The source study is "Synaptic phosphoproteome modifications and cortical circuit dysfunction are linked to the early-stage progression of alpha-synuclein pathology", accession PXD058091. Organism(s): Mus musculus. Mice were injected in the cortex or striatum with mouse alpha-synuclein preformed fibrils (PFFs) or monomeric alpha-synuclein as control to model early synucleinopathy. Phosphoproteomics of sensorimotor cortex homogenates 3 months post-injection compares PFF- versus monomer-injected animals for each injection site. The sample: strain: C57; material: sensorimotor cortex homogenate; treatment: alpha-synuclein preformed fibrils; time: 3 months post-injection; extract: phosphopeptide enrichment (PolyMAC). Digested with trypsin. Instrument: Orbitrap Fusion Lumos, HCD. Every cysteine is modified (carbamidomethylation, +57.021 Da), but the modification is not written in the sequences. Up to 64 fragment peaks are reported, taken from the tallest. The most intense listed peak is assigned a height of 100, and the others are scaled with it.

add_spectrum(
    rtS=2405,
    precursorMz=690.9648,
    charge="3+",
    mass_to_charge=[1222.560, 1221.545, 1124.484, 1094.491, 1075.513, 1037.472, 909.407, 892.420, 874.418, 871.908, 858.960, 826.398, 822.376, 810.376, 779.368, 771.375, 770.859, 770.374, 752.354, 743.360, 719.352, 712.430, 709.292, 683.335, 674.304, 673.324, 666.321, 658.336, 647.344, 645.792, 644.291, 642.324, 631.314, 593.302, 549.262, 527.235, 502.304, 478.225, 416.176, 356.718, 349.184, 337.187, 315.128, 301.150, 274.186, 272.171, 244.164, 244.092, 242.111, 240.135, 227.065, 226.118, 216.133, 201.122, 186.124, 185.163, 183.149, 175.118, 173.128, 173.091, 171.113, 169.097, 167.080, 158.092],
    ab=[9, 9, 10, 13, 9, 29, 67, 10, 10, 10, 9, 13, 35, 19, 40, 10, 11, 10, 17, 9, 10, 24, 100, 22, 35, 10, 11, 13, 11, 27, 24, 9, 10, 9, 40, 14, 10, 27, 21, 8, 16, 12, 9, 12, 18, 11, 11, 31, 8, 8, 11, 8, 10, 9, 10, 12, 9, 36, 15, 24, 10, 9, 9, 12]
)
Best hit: TAQDPGIS[Phospho]PSQSLCAESSR
Assignment confidence: 0.95
Mass error: +0.0 ppm
Cleavages seen: 13 of 18
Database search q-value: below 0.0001
Precursor neutral mass: 2069.873 Da
Identified fragments: y1-NH3 158.092, GI internal 171.113, b2 173.091, SL-CO internal 173.128, y1 175.118, SL internal 201.122, QD internal 244.092, b3 301.150, AQD internal 315.128, y3 349.184, b4 416.176, y4 478.225, y5 549.262, y12-H3PO4^2 645.792, b7 683.335, y6 709.292, b8-H3PO4 752.354, y15-H3PO4^2 779.368, y7 822.376, y8 909.407, y9 1037.472, y11 1221.545